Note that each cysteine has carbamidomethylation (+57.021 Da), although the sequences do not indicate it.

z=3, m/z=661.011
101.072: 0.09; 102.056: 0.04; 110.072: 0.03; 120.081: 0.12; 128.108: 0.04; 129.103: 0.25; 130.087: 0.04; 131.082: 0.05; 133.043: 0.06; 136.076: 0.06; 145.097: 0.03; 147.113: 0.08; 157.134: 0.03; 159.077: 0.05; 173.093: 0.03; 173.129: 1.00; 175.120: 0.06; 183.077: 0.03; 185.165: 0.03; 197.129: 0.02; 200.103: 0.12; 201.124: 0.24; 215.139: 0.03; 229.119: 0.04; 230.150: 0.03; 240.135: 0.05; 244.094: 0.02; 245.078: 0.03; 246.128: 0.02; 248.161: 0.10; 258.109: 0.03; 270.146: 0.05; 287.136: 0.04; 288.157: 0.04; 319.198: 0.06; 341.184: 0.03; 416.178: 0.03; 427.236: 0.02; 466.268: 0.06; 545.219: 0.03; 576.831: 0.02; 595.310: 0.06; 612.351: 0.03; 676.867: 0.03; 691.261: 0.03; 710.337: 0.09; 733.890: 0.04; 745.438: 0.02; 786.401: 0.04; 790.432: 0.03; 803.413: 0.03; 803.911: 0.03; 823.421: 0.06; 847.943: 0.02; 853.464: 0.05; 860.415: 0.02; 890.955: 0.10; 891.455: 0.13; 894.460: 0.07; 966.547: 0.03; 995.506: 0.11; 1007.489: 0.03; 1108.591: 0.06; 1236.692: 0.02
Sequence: SLSAQEEKITALDEFATK
Match confidence: 99%
Modifications: none
Calculated monoisotopic mass: 1980.0052 Da
Intensity explained: 80%
Backbone bonds with an ion: 13 of 17
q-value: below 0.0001
Order taken from the database: S1-L2, A4-E7
Ions assigned:
101.072: 0.09 (immonium Q); 102.056: 0.04 (immonium E); 110.072: 0.03 (unknown); 120.081: 0.12 (immonium F); 128.108: 0.04 (unknown); 129.103: 0.25 (y1-18); 130.087: 0.04 (y1-17); 131.082: 0.05 (int(SA-28)); 133.043: 0.06 (unknown); 136.076: 0.06 (unknown); 145.097: 0.03 (int(TA-28)); 147.113: 0.08 (y1); 157.134: 0.03 (unknown); 159.077: 0.05 (int(SA)); 173.093: 0.03 (int(TA)); 173.129: 1.00 (a2); 175.120: 0.06 (unknown); 183.077: 0.03 (unknown); 185.165: 0.03 (unknown); 197.129: 0.02 (int(IT-18)); 200.103: 0.12 (int(AQ)); 201.124: 0.24 (b2); 215.139: 0.03 (int(IT)); 229.119: 0.04 (int(LD)); 230.150: 0.03 (y2-18); 240.135: 0.05 (unknown); 244.094: 0.02 (unknown); 245.078: 0.03 (int(DE)); 246.128: 0.02 (unknown); 248.161: 0.10 (y2); 258.109: 0.03 (int(QE)); 270.146: 0.05 (b3-18); 287.136: 0.04 (int(SAQ)); 288.157: 0.04 (b3); 319.198: 0.06 (y3); 341.184: 0.03 (b4-18); 416.178: 0.03 (int(SAQE)); 427.236: 0.02 (unknown); 466.268: 0.06 (y4); 545.219: 0.03 (unknown); 576.831: 0.02 (unknown); 595.310: 0.06 (y5); 612.351: 0.03 (unknown); 676.867: 0.03 (unknown); 691.261: 0.03 (unknown); 710.337: 0.09 (y6); 733.890: 0.04 (unknown); 745.438: 0.02 (unknown); 786.401: 0.04 (unknown); 790.432: 0.03 (unknown); 803.413: 0.03 (y14-17^2); 803.911: 0.03 (y14-17^2 iso1); 823.421: 0.06 (y7); 847.943: 0.02 (unknown); 853.464: 0.05 (unknown); 860.415: 0.02 (unknown); 890.955: 0.10 (y16^2); 891.455: 0.13 (y16^2 iso1); 894.460: 0.07 (y8); 966.547: 0.03 (unknown); 995.506: 0.11 (y9); 1007.489: 0.03 (unknown); 1108.591: 0.06 (y10); 1236.692: 0.02 (y11)

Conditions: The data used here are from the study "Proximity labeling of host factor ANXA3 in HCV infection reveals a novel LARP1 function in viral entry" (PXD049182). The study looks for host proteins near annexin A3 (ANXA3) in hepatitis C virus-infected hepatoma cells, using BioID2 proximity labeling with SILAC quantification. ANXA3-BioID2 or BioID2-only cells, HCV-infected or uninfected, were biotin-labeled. The sample: organism: Homo sapiens; hepatitis C virus; strain: Huh7.5; material: cell lysate streptavidin pull-down; extract: biotinylated proteins, streptavidin enrichment, in-gel trypsin digest. The protease here was trypsin. Instrument used: Q Exactive. Fragmentation used: HCD.